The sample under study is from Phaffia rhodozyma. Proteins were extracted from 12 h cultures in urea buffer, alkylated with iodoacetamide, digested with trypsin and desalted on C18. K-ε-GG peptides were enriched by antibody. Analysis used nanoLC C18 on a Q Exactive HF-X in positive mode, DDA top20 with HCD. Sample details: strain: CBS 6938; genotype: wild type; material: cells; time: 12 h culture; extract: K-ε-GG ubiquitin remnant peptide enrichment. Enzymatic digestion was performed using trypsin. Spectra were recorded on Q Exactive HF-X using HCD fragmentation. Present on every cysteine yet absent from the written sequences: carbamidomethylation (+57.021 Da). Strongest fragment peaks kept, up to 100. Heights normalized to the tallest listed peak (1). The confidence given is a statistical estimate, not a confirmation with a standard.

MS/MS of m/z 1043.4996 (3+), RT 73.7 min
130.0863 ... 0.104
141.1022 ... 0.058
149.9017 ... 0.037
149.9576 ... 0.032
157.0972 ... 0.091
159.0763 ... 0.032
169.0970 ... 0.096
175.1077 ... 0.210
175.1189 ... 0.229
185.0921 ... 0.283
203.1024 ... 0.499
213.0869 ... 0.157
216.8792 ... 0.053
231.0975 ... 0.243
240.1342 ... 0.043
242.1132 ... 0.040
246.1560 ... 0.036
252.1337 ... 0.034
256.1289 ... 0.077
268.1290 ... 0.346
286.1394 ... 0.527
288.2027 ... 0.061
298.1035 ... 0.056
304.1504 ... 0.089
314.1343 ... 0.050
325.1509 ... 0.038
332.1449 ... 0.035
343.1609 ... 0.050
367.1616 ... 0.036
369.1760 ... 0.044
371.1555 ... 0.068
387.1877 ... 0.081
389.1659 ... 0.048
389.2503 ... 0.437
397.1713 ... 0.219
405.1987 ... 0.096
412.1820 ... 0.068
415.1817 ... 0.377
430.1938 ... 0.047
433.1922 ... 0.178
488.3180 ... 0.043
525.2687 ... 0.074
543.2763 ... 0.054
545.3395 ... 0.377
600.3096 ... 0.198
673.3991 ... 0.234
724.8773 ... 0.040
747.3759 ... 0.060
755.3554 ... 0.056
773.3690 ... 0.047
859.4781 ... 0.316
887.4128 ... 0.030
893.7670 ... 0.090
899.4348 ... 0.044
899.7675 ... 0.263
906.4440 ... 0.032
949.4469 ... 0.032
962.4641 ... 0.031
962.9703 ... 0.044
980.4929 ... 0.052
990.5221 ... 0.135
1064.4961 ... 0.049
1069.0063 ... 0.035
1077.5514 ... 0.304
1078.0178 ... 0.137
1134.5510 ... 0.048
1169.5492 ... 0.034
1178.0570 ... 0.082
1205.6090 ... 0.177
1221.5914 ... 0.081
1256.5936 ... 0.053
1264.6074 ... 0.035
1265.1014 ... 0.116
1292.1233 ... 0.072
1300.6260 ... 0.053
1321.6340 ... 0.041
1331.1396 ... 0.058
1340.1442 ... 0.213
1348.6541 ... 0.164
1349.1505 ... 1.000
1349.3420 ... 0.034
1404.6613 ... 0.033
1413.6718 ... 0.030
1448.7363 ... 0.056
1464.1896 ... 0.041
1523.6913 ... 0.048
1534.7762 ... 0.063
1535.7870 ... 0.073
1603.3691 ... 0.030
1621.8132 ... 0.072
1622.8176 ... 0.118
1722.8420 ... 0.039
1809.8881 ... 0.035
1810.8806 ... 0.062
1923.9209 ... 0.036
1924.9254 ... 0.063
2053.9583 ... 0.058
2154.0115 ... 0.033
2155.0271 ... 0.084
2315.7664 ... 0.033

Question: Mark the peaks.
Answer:
286.1394,b3-H2O
203.1024,b2
389.2503,y3
415.1817,b4-H2O
545.3395,y5
859.4781,y7
1077.5514,y9
185.0921,b2-H2O
231.0975,int. TE
673.3991,y6
175.1189,y1
1340.1442,y24-NH3++
175.1077,a2
433.1922,b4
1205.6090,y10
1348.6541,y24++
213.0869,int. TE-H2O
990.5221,y8
1622.8176,y13 13C
169.0970,int. PA
405.1987,a4
157.0972,int. GV
304.1504,b3
2155.0271,y18 13C
256.1289,int. PAS
1535.7870,y12 13C
1621.8132,y13
1534.7762,y12
1924.9254,y16 13C
1810.8806,y15 13C
288.2027,y2
141.1022,int. PA-CO
543.2763,int. PASSSI
314.1343,int. TTE-H2O
343.1609,int. PASS
430.1938,int. PASSS
962.9703,y16++ 13C
488.3180,y4
1923.9209,y16
1809.8881,y15
332.1449,int. TTE
1264.6074,y22++
1069.0063,y18-NH3++
2154.0115,y18
1404.6613,y25-NH3++
159.0763,int. AS
962.4641,y16++

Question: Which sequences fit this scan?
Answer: TTTEPASSSITENSTSSK[+114.0429]QSMWQGVTIR
Posterior probability: 99%

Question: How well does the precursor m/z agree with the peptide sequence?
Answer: m/z (calc) = 1043.4982; error = +1.3 ppm.

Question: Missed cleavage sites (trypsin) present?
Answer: Missed sites: 0.

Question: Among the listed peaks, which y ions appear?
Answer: y1, y2, y3, y4, y5, y6, y7, y8, y9, y10, y12, y13, y15, y16, y18, y22 and y24.